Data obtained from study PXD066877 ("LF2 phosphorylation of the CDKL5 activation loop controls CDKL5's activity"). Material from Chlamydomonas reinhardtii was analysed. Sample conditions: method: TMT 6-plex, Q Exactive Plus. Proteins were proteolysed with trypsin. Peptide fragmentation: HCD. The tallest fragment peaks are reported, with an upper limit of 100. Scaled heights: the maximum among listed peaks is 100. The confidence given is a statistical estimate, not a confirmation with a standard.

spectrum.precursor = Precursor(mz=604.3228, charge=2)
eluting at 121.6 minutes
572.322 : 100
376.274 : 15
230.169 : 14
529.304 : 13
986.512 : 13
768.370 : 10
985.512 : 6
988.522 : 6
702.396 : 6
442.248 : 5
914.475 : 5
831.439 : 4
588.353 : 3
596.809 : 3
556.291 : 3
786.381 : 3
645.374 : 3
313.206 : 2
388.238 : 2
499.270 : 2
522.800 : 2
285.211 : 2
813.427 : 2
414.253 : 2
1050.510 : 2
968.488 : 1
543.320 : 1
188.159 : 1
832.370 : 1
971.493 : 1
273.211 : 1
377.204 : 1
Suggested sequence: (+229.16)-M(+15.99)EGGPDK(+229.16)
P(correct): 90%
Modified residues: a TMT 6/10/11-plex tag on the N-terminus, oxidation on M1 and a TMT 6/10/11-plex tag on K7
Calculated monoisotopic mass: 1206.6320 Da
Precursor error: -0.8 ppm
Explained intensity: 71%
Cleavages seen: 5 of 6
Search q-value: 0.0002
Protein match: Flagellar associated protein (CHLRE_12g536600v5, A0A2K3D574)
Residues: 2430-2436
Neutral mass: 1206.631 Da
Residues the ladder does not order: P5-D6
Fragment matches:
- tag ion, 230.169
- y1, 376.274
- b1, 377.204
- b2-CH4SO, 442.248
- b3-CH4SO, 499.270
- b4-CH4SO, 556.291
- prec-CH4SO 2+, 572.322
- y3, 588.353
- y4, 645.374
- y5, 702.396
- b6-CH4SO, 768.370
- y6-H2O, 813.427
- y6, 831.439
- b6, 832.370